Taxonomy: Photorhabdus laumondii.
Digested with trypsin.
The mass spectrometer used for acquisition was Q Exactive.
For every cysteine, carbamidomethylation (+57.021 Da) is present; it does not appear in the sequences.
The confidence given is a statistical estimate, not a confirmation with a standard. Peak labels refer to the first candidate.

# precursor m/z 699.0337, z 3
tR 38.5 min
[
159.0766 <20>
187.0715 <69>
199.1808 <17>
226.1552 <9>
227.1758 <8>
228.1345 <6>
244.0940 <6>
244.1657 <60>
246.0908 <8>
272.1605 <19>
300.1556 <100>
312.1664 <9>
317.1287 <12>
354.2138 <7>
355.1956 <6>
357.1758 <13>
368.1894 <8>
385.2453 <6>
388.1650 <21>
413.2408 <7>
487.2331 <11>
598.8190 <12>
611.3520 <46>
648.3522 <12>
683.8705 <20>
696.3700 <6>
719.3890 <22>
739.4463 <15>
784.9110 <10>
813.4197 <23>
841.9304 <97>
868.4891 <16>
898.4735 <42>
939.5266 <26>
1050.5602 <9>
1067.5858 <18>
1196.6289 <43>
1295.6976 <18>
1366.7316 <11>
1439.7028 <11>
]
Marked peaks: 244.1657 is y2 | 611.3520 is y6 | 739.4463 is y7 | 868.4891 is y8 | 939.5266 is y9 | 1067.5858 is y10 | 1196.6289 is y11 | 598.8190 is y11^2+ | 1295.6976 is y12 | 648.3522 is y12^2+ | 1366.7316 is y13 | 683.8705 is y13^2+ | 719.3890 is y14^2+ | 784.9110 is y15^2+ | 813.4197 is y16^2+ | 841.9304 is y17^2+ | 898.4735 is y18^2+ | 187.0715 is b2 | 300.1556 is b3 | 413.2408 is b4 | 226.1552 is y2-H2O | 354.2138 is y3-H2O | 355.1956 is y3-NH3 | 1050.5602 is y10-NH3 | 159.0766 is a2 | 272.1605 is a3 | 385.2453 is a4 | 199.1808 is internal IL-CO | 227.1758 is internal IL | 228.1345 is internal LGG | 246.0908 is internal GGM | 317.1287 is internal GGMA | 357.1758 is internal VEQ | 368.1894 is internal PAAQ
Leading candidate: GEILGGMAAVEQAEKPAAQPK
Est. probability: 0.99
Modified residues: none | Elemental formula: C90H151N25O30S | Backbone bonds with an ion: 15 of 20 | Protein match: Small ribosomal subunit protein uS3 (rpsC, Q7MYF7) | Location: 205-225 | Species: Photorhabdus laumondii | Measured neutral mass: 2094.079 Da